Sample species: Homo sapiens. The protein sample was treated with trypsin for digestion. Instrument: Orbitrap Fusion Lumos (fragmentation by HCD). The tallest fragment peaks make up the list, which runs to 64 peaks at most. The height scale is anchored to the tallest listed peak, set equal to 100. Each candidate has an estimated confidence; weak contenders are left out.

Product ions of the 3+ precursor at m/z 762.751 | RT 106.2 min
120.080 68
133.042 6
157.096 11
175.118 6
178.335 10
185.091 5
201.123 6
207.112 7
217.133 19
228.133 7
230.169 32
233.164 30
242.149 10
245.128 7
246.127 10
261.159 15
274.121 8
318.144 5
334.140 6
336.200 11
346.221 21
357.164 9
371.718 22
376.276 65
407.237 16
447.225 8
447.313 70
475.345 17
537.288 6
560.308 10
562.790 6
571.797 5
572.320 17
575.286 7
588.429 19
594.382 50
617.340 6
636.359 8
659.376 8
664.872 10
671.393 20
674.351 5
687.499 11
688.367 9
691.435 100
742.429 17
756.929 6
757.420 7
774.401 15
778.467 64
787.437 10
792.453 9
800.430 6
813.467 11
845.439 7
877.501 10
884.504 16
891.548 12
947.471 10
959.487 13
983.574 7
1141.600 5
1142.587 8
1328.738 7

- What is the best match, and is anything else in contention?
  {"LFADAGLVC[Carbamidomethyl]ITSFISPFAK[TMT6plex]": 0.99}

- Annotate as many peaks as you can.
  376.28  y(1)
447.31  y(2)
594.38  y(3)
691.44  y(4)
346.22  y(4) 2+
778.47  y(5)
891.55  y(6)
261.16  b(2)
447.23  b(4)
575.29  b(6)
688.37  b(7)
787.44  b(8)
947.47  b(9)
233.16  a(2)
157.10  internal SP-CO
185.09  internal SP
201.12  internal IS
217.13  internal PF-CO
242.15  internal AGL
245.13  internal PF
246.13  internal C[Carbamidomethyl]I-CO
274.12  internal C[Carbamidomethyl]I
334.14  internal FAD
120.08  immonium F
133.04  immonium C(cam)
230.17  tag ion

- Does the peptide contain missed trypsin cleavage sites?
  No missed cleavages.

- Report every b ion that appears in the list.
  b2, b4, b6, b7, b8 and b9.

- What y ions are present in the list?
  y1, y2, y3, y4, y5 and y6.